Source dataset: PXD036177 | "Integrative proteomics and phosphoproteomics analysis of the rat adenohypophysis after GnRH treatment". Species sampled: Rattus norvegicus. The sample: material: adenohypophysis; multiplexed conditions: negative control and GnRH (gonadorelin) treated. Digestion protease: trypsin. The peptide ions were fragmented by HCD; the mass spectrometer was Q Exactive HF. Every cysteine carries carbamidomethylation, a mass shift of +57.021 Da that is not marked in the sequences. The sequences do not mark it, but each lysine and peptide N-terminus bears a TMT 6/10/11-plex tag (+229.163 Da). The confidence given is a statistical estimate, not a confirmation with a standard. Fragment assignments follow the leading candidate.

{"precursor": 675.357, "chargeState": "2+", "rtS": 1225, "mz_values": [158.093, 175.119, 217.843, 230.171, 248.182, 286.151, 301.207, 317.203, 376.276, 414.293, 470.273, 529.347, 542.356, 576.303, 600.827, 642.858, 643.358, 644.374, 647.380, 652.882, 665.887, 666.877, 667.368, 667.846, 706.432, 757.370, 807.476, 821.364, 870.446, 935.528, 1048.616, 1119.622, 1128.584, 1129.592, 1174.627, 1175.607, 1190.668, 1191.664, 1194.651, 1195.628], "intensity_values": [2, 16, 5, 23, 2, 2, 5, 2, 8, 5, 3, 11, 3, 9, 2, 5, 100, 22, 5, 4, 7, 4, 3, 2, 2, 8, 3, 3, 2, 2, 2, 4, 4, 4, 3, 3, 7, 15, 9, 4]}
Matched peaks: 175.119 (y1 +R), 529.347 (y4 +LLQ), 644.374 (y5 +D), 821.364 (b6), 158.093 (y1-17), 286.151 (y2-17), 757.370 (b6-64), 643.358 (precursor-64^2), 230.171 (cleaved tag)
Candidates, best first:
1. GGSQM(+15.99)DLLQR (0.90)
Molecular formula: C52[13C]4H97N16[15N]O19S
Organism: Rattus norvegicus
Order not shown by the fragments: G1-M5, L7-Q9